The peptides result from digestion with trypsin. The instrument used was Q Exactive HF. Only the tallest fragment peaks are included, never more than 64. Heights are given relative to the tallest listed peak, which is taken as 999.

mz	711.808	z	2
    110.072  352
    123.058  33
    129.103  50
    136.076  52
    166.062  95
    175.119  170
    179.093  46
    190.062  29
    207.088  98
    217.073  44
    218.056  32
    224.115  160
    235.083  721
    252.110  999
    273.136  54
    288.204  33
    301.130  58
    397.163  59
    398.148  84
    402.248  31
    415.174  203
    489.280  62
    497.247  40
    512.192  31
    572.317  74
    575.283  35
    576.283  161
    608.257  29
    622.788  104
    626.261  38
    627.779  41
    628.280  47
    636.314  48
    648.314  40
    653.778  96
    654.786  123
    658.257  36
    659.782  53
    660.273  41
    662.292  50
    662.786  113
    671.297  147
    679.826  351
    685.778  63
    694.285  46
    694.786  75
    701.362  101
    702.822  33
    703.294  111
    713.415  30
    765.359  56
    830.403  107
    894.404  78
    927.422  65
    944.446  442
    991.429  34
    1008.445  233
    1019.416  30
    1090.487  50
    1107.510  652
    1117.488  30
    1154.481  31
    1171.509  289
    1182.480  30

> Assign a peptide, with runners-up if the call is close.
NHYNEEM(ox)SNLR
How sure: very high
Could also be: none close

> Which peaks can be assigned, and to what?
110.07 Imm-H, 136.08 Imm-Y, 175.12 y1, 224.12 a2, 235.08 b2-NH3, 252.11 b2, 273.14 internal-HY-CO, 288.20 y2, 301.13 internal-HY, 397.16 b3-H2O, 398.15 b3-NH3, 402.25 y3, 415.17 b3, 489.28 y4, 512.19 b4-NH3, 572.32 y5-CH4SO, 622.79 y10-CH4SO++, 636.31 y5, 654.79 y10++, 658.26 b5, 701.36 y6-CH4SO, 703.29 parent-NH3++, 765.36 y6, 830.40 y7-CH4SO, 894.40 y7, 944.45 y8-CH4SO, 1008.45 y8, 1107.51 y9-CH4SO, 1154.48 y9-NH3, 1171.51 y9

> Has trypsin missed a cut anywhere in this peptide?
No missed cleavages.

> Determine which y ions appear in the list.
y1, y2, y3, y4, y5, y6, y7, y8, y9 and y10.

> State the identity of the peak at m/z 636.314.
Assignment for m/z 636.314: y5, i.e. the last 5 residues (MSNLR), charge 1+.